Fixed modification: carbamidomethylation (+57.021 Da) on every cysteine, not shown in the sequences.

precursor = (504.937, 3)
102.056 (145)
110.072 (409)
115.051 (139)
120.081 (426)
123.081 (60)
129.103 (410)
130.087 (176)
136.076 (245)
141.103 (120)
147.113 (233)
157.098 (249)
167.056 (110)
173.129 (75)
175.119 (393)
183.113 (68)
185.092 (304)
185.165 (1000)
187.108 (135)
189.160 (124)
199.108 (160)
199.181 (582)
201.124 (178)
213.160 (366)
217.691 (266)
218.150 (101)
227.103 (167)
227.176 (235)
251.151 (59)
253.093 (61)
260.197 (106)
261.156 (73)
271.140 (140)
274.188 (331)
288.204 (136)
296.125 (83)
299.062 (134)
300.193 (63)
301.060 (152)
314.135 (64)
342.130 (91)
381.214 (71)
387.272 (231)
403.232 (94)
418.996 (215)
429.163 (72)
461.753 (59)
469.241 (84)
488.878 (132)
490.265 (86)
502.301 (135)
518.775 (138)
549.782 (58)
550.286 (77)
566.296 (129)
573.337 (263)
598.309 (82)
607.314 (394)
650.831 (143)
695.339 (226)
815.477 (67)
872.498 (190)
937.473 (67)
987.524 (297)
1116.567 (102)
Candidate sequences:
#1 VLSPEDGK[GG]ADIVR [very strong, 99%]
Formula: C64H109N19O23
Calculated monoisotopic mass: 1511.7944 Da
Bond coverage: 11 of 12
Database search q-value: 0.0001
Protein match: Dehydrodolichyl diphosphate synthase complex subunit NUS1 (NUS1, Q96E22)
Residues: 190-202
Peaks accounted for:
102.056 (145) [imm. E]
110.072 (409) [unknown]
115.051 (139) [unknown]
120.081 (426) [unknown]
123.081 (60) [unknown]
129.103 (410) [unknown]
130.087 (176) [unknown]
136.076 (245) [unknown]
141.103 (120) [unknown]
147.113 (233) [unknown]
157.098 (249) [unknown]
167.056 (110) [unknown]
173.129 (75) [unknown]
175.119 (393) [y_1]
183.113 (68) [unknown]
185.092 (304) [unknown]
185.165 (1000) [a_2]
187.108 (135) [unknown]
189.160 (124) [unknown]
199.108 (160) [unknown]
199.181 (582) [unknown]
201.124 (178) [unknown]
213.160 (366) [b_2]
217.691 (266) [unknown]
218.150 (101) [unknown]
227.103 (167) [unknown]
227.176 (235) [unknown]
251.151 (59) [unknown]
253.093 (61) [unknown]
260.197 (106) [unknown]
261.156 (73) [unknown]
271.140 (140) [unknown]
274.188 (331) [y_2]
288.204 (136) [unknown]
296.125 (83) [internal SPE-18]
299.062 (134) [unknown]
300.193 (63) [b_3]
301.060 (152) [unknown]
314.135 (64) [internal SPE]
342.130 (91) [internal PED]
381.214 (71) [unknown]
387.272 (231) [y_3]
403.232 (94) [unknown]
418.996 (215) [unknown]
429.163 (72) [internal SPED]
461.753 (59) [unknown]
469.241 (84) [unknown]
488.878 (132) [unknown]
490.265 (86) [unknown]
502.301 (135) [y_4]
518.775 (138) [unknown]
549.782 (58) [y_9-18^2]
550.286 (77) [y_9-18^2 iso1]
566.296 (129) [unknown]
573.337 (263) [y_5]
598.309 (82) [y_10-18^2]
607.314 (394) [y_10^2]
650.831 (143) [y_11^2]
695.339 (226) [unknown]
815.477 (67) [y_6]
872.498 (190) [y_7]
937.473 (67) [unknown]
987.524 (297) [y_8]
1116.567 (102) [y_9]

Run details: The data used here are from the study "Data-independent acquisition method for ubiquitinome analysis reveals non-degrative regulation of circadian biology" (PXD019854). The sample was sourced from Homo sapiens. Conditions of this sample: strain: U2OS; material: cells; treatment: MG132 (proteasome inhibitor); dose: 10 µM; time: 4 h; medium: DMEM with 10% fetal bovine serum; extract: diGly (K-ε-GG) antibody enrichment; fraction: pool P2. Proteolysis: trypsin. Spectra were recorded on Q Exactive using HCD fragmentation.